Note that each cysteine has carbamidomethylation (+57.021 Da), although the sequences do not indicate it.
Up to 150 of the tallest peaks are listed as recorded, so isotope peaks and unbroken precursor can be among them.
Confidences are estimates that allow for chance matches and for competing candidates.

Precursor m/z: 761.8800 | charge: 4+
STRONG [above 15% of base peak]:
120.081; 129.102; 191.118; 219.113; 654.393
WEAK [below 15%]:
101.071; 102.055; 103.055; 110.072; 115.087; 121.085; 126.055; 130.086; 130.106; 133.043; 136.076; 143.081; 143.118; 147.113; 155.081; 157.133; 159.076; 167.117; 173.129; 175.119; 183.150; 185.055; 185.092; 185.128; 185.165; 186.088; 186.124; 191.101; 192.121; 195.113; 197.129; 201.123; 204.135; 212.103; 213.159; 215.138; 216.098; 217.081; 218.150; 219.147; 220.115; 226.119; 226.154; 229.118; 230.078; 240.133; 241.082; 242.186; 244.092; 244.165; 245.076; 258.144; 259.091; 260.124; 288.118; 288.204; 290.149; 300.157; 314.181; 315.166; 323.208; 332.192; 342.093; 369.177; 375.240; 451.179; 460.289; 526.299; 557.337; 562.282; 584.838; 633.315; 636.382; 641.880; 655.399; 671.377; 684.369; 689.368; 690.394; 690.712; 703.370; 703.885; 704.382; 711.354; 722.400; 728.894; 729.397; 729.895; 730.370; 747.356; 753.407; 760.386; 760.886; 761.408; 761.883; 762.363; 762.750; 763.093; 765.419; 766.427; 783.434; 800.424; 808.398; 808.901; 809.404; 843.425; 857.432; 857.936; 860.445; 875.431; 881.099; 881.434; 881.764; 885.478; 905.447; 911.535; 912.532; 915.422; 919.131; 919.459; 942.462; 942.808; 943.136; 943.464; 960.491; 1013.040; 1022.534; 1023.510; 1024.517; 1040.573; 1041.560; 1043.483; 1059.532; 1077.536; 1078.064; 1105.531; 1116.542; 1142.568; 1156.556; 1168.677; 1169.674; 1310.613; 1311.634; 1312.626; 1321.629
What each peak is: y1 147.113; y2 204.135; y3 332.192; y4 460.289; y5 557.337; y6 654.393; y7 783.434; y8 911.535; y9 1040.573; y10 1168.677; y10(2+) 584.838; y17(2+) 1013.040; y22(2+) 1321.629; y22(3+) 881.434; y23(3+) 919.131; y24(3+) 942.808; b2 219.113; b3 290.149; y1-H2O 129.102; y1-NH3 130.086; y2-H2O 186.124; y3-H2O 314.181; y3-NH3 315.166; y7-H2O 765.419; y22-H2O(2+) 1312.626; a2 191.118; parent(4+) 761.883; int. AA-CO 115.087; int. AA 143.081; int. AL-CO 157.133; int. PP-CO 167.117; int. AL 185.128; int. QG 186.088; int. PP 195.113; int. LD-CO 201.123; int. N[Deamidated]E-CO 217.081; int. PK 226.154; int. LD 229.118; int. KE-H2O 240.133; int. EE-H2O 241.082; int. IK 242.186; int. N[Deamidated]E 245.076; int. KE 258.144; int. EE 259.091; int. ALD 300.157; int. PPK 323.208; immonium Q 101.071; immonium E 102.055; immonium F 120.081; immonium F iso1 121.085; y1-H2O iso1 130.106; a2 iso1 192.121; b2 iso1 220.115; y6 iso1 655.399; y7-H2O iso1 766.427; y22(3+) iso1 881.764; y8 iso1 912.532; y23(3+) iso1 919.459; y24(3+) iso1 943.136; y24(3+) iso2 943.464; y10 iso1 1169.674
Ranking:
1. FAALDN[Deamidated]EEEDKEEEIIKEKEPPKQGK | probable, 85%
2. none of these | unlikely, 15%
Modified residues: deamidation on N6; Chemical formula: C132H210N32O50; Precursor mass error: +1.2 ppm; Explained intensity: 66%; Species: Homo sapiens; Neutral mass: 3043.491 Da

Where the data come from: Biological source: Homo sapiens. Sample conditions: strain: primary human umbilical vein endothelial cells (HUVEC); material: cells; extract: nuclear protein fraction; treatment: untreated control; method: Q Exactive, data-dependent label-free. Proteins were cut into peptides with trypsin. Fragmentation was carried out by HCD.